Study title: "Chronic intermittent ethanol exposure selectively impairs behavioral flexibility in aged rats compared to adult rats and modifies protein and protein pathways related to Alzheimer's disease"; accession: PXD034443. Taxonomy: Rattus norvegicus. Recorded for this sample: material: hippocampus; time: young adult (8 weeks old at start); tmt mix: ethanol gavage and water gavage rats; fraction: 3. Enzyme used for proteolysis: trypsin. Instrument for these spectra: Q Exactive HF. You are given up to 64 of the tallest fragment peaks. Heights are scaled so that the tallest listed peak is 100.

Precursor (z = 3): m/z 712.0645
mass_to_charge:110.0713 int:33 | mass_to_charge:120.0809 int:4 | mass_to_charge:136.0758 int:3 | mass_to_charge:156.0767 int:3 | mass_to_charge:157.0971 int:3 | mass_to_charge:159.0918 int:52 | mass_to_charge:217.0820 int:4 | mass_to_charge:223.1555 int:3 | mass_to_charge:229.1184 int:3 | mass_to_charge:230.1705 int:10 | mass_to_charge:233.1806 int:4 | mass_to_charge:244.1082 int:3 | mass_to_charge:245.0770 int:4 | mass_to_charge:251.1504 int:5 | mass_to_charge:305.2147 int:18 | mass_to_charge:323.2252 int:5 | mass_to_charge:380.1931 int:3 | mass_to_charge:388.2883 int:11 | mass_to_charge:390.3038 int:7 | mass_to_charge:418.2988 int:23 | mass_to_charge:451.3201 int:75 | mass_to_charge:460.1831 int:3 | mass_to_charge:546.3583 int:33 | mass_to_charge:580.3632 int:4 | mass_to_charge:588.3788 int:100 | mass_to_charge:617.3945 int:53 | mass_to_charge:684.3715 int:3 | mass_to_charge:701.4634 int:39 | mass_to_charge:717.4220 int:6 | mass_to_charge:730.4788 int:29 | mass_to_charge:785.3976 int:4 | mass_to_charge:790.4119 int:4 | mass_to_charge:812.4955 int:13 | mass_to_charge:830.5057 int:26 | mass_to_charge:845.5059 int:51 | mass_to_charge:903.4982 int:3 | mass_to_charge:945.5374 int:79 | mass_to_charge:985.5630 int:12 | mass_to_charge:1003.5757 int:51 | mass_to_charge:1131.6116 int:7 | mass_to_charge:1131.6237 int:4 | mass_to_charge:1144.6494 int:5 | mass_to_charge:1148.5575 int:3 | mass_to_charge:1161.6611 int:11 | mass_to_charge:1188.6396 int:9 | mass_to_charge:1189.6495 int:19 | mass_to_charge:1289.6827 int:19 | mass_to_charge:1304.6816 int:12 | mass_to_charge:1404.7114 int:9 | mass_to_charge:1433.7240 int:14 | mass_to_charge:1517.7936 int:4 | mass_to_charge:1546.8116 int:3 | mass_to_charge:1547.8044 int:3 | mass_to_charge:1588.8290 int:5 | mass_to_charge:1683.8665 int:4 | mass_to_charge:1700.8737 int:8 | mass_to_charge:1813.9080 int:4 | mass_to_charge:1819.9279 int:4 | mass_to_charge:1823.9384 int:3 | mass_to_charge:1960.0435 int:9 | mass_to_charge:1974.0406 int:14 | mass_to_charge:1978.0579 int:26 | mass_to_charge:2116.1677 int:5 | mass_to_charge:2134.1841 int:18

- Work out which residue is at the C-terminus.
  K, lysine.

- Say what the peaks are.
  451.3201	y1
588.3788	y2
701.4634	y3
830.5057	y4
945.5374	y5
1131.6116	y6
1188.6396	y7
1289.6827	y8
1404.7114	y9
1517.7936	y10
1588.8290	y11
418.2988	b1
546.3583	b2
617.3945	b3
730.4788	b4
845.5059	b5
1003.5757	b7
1189.6495	b8
1304.6816	b9
1433.7240	b10
1546.8116	b11
1683.8665	b12
812.4955	y4-H2O
985.5630	b7-H2O
390.3038	a1
1161.6611	a8
2134.1841	precursor
217.0820	int DT
223.1555	int LH-CO
229.1184	int LD
244.1082	int GW
245.0770	int N(+0.98)E
251.1504	int LH
380.1931	int ELH
460.1831	int DTGW
110.0713	imm(H)
159.0918	imm(W)
305.2147	tag ion
1547.8044	b11 M+1

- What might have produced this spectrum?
  1) (+304.21)-LQALDTGWN(+0.98)ELHK(+304.21) (very strong, 99%)

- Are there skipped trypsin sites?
  Missed sites: 0.

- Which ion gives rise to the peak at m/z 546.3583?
  The m/z 546.3583 peak is b2, meaning the first 2 residues (LQ), charge 1+.

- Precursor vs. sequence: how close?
  Expected m/z 712.0645; deviation +0.1 ppm.